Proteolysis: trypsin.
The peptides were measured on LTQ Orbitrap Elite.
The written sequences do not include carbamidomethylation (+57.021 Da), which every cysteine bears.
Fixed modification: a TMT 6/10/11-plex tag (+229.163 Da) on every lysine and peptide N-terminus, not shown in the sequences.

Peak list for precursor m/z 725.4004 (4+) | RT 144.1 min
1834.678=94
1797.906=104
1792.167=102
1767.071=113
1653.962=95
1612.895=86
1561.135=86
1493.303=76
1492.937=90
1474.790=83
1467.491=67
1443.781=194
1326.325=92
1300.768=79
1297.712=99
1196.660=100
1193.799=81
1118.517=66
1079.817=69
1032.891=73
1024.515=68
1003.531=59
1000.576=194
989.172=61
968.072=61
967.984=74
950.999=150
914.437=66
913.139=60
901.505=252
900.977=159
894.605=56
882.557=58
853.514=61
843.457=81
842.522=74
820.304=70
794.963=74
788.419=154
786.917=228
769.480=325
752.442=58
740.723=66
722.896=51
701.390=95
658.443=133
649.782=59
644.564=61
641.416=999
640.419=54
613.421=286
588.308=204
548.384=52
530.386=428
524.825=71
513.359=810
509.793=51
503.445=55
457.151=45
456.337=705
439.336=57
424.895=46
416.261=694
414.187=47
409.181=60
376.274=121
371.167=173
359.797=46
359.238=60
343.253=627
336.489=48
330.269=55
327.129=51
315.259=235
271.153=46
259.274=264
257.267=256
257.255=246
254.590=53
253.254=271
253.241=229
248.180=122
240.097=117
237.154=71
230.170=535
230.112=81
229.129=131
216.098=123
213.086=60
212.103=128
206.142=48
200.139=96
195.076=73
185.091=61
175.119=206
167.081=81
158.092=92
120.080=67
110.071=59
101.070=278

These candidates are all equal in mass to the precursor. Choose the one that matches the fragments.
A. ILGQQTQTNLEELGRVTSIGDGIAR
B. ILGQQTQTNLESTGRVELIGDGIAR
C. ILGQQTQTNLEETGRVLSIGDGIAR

C, ILGQQTQTNLEETGRVLSIGDGIAR. b and y ions with a match: 15 for A, 14 for B and 17 for C.

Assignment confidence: near certain
Interpreted peaks: 175.119 [y1] | 359.238 [y3] | 416.261 [y4] | 588.308 [y6] | 701.390 [y7] | 788.419 [y8] | 901.505 [y9] | 1000.576 [y10] | 1443.781 [y14] | 786.917 [y15^2+] | 843.457 [y16^2+] | 950.999 [y18^2+] | 343.253 [b1] | 456.337 [b2] | 513.359 [b3] | 641.416 [b4] | 769.480 [b5] | 158.092 [y1-NH3] | 229.129 [y2-NH3] | 1297.712 [y13-NH3] | 752.442 [b5-NH3] | 1196.660 [b9-NH3] | 315.259 [a1] | 613.421 [a4] | 212.103 [QT-H2O internal] | 216.098 [TN internal] | 230.112 [QT internal] | 101.070 [immonium Q] | 230.170 [tag ion]